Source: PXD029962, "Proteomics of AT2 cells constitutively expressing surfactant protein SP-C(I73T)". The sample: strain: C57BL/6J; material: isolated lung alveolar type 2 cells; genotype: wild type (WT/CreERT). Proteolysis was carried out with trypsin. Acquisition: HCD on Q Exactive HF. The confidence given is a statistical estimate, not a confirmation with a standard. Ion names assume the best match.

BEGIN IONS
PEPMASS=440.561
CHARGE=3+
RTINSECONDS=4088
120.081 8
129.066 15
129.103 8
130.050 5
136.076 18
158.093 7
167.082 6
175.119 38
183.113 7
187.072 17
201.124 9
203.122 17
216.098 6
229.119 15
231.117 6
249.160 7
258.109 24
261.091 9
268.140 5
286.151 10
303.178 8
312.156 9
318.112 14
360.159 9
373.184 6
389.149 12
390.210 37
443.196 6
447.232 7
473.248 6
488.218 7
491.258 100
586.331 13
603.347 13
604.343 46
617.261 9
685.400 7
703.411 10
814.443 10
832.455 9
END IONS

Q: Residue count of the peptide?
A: Length: 12 residues.

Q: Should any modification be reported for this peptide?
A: None.

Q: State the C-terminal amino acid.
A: Arginine [R].

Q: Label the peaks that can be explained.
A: 129.066 is b(2), 158.093 is y(1)-NH3, 175.119 is y(1), 187.072 is int GE, 201.124 is int VE-CO, 203.122 is int MV-CO, 216.098 is int SQ, 229.119 is int VE, 231.117 is int MV, 258.109 is b(3), 261.091 is int EM, 286.151 is y(2)-NH3, 303.178 is y(2), 318.112 is int GEM, 360.159 is int EMV, 373.184 is y(3)-NH3, 389.149 is b(4), 390.210 is y(3), 473.248 is y(4)-H2O, 488.218 is b(5), 491.258 is y(4), 586.331 is y(5)-H2O, 604.343 is y(5), 617.261 is b(6), 685.400 is y(6)-H2O, 703.411 is y(6), 814.443 is y(7)-H2O, 832.455 is y(7)

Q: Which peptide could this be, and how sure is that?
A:
#1 AGEMVEVLTSQR	0.99

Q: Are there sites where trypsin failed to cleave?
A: Zero.